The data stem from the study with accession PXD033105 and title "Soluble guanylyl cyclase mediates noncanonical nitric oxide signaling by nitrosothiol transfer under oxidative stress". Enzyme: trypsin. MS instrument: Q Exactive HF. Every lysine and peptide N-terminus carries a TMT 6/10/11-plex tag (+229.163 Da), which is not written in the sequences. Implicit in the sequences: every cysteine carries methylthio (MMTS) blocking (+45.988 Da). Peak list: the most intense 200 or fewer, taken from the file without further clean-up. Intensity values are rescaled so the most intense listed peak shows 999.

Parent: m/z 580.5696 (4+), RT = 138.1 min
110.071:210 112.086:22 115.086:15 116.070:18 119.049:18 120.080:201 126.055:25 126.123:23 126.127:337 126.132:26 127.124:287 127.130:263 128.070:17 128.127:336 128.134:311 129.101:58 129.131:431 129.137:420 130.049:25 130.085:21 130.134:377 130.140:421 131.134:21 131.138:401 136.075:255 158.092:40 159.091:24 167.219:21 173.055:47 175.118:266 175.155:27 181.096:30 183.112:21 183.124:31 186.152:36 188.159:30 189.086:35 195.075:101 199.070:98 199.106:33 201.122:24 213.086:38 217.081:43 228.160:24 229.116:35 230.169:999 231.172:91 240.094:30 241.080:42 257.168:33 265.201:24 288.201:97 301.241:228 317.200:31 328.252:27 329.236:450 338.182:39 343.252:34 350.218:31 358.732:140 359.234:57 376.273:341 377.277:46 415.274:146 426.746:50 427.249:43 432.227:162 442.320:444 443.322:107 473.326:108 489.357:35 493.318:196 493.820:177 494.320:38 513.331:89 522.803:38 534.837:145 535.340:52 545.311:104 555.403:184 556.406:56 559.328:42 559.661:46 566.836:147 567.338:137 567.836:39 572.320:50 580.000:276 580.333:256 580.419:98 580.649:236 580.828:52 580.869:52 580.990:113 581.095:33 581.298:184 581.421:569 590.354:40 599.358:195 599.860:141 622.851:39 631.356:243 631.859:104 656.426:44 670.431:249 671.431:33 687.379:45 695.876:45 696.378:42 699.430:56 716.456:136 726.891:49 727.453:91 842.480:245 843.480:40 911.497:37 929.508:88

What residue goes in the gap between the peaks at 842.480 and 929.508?
Measured gap 87.028 versus residue mass 87.032: a match to serine (S).

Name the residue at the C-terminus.
It is arginine (R).

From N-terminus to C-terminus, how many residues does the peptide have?
17 residues.

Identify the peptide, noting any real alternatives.
VILDGDSEEM(+15.99)GVIPSKR
Confidence in the match: 99%

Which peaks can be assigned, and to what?
112.09,Imm-R-NH3
126.12,reporter ion
126.13,reporter ion
126.13,reporter ion
127.12,reporter ion
127.13,reporter ion
128.13,reporter ion
128.13,reporter ion
129.13,reporter ion
129.14,reporter ion
130.13,reporter ion
130.14,reporter ion
131.13,reporter ion
131.14,reporter ion
158.09,y1-NH3
173.06,internal-DG
175.12,y1
189.09,internal-SE-CO
199.07,internal-SE-H2O
201.12,internal-LD-CO
217.08,internal-SE
229.12,internal-LD
230.17,cleaved tag
231.17,cleaved tag iso1
301.24,a1
329.24,b1
350.22,y4-NH3^2
358.73,y4^2
359.23,y4^2 iso1
415.27,y5^2
442.32,b2
443.32,b2 iso1
493.32,y7^2
493.82,y7^2 iso1
494.32,y7^2 iso2
534.84,y8-CH4SO^2
535.34,y8-CH4SO^2 iso1
555.40,b3
556.41,b3 iso1
566.84,y8^2
567.34,y8^2 iso1
567.84,y8^2 iso2
599.36,y9-CH4SO^2
599.86,y9-CH4SO^2 iso1
631.36,y9^2
631.86,y9^2 iso1
670.43,b4
671.43,b4 iso1
695.88,y10^2
696.38,y10^2 iso1
699.43,y4-NH3
716.46,y4
727.45,b5
842.48,b6
843.48,b6 iso1
911.50,b7-H2O
929.51,b7